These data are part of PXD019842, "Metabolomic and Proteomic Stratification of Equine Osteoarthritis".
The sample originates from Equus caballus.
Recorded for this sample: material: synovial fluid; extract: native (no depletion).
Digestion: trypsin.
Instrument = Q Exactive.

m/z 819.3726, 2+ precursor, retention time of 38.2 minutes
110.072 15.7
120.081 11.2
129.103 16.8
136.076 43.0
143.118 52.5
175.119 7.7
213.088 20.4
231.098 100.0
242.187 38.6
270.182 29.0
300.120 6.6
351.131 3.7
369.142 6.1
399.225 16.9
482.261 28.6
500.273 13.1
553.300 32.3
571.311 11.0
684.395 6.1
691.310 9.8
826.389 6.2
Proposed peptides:
1. [Carbamidomethyl]-IVETALTPDSC[Carbamidomethyl]YPD (0.40)
2. another sequence or form (0.60)
Measured neutral mass: 1636.731 Da
Peak labels: {"Imm-Y": 136.076, "a1": 143.118, "y2-H2O": 213.088, "y2": 231.098, "a2": 242.187, "b2": 270.182, "int(PDS)": 300.120, "b3": 399.225, "b4-H2O": 482.261, "b4": 500.273, "b5-H2O": 553.300, "b5": 571.311, "b6": 684.395}